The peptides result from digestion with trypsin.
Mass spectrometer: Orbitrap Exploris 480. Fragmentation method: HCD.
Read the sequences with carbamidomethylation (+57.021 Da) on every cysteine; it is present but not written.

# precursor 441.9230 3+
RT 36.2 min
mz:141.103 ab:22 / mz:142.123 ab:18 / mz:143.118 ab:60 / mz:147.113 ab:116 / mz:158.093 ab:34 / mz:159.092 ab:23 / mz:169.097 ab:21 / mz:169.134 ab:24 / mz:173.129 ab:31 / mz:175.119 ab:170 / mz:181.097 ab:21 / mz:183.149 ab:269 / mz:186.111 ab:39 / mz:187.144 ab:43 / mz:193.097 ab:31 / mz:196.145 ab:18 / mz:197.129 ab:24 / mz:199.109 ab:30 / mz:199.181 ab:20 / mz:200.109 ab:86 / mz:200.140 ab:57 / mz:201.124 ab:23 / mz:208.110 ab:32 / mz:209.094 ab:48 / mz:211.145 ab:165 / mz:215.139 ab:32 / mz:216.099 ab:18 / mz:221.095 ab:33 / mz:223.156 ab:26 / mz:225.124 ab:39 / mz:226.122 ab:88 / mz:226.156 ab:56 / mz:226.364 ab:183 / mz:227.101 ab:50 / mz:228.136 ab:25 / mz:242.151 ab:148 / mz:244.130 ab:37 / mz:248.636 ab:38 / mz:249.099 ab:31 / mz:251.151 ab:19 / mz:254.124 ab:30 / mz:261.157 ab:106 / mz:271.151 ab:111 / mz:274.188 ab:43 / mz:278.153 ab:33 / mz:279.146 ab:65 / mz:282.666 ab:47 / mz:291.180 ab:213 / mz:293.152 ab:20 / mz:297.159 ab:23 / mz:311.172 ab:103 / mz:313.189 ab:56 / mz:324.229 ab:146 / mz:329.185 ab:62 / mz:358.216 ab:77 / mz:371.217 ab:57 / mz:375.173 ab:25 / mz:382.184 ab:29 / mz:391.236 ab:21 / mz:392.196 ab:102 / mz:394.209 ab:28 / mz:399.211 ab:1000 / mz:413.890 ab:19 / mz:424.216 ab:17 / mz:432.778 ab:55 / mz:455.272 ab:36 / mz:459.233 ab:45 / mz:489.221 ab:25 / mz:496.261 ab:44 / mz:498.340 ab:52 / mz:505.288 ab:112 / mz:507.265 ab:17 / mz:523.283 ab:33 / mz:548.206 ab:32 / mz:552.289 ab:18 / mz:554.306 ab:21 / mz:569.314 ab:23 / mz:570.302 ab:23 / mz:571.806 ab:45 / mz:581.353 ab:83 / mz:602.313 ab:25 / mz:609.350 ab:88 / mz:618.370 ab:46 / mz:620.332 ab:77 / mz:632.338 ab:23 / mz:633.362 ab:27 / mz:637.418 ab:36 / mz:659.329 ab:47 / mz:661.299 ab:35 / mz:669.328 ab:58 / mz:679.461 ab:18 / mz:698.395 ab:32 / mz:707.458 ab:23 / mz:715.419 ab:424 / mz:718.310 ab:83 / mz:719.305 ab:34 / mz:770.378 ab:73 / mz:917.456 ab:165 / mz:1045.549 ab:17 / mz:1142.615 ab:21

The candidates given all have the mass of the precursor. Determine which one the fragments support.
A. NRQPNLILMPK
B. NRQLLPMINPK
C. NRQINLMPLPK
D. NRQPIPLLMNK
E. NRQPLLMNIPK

NRQPIPLLMNK, choice D. Tally of matched b and y ions: 6 for A, 6 for B, 4 for C, 13 for D and 9 for E.

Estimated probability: 0.99
Fragment matches:
y1 147.113
b3 2+ 200.109
y2-NH3 244.130
b4 2+ 248.636
b2-NH3 254.124
y2 261.157
b2 271.151
int(IPL) 324.229
y6 2+ 358.216
a3 371.217
y3-NH3 375.173
b3-NH3 382.184
y3 392.196
b3 399.211
int(PLLM) 455.272
b4 496.261
y4 505.288
int(PLLMN) 569.314
a5 581.353
b5 609.350
y5 618.370
y6-NH3 698.395
y6 715.419